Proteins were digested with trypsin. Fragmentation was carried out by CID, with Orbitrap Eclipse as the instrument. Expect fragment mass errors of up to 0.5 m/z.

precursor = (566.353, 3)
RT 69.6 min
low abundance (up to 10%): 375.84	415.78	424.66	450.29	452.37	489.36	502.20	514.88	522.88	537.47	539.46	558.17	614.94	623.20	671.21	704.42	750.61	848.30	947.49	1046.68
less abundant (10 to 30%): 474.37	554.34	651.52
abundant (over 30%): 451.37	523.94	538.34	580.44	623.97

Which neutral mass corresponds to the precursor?
The expression (m/z − 1.00728) × 3 evaluates to 1696.037 Da.

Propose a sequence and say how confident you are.
(tmtpro)-AISQSGVVISK(tmtpro) - 99%

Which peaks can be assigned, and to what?
y4²⁺	375.84
b6-H2O²⁺	415.78
y1	451.37
y1 13C	452.37
b7²⁺	474.37
b2	489.36
b8²⁺	523.94
y2	538.34
y2 13C	539.46
b9²⁺	580.44
b10-H2O²⁺	614.94
b10²⁺	623.97
y3	651.52
y4	750.61
b7	947.49
b8	1046.68

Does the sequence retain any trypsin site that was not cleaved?
There are none.

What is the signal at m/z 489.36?
That's b2 at m/z 489.36, in other words the first 2 residues (AI), charge 1+.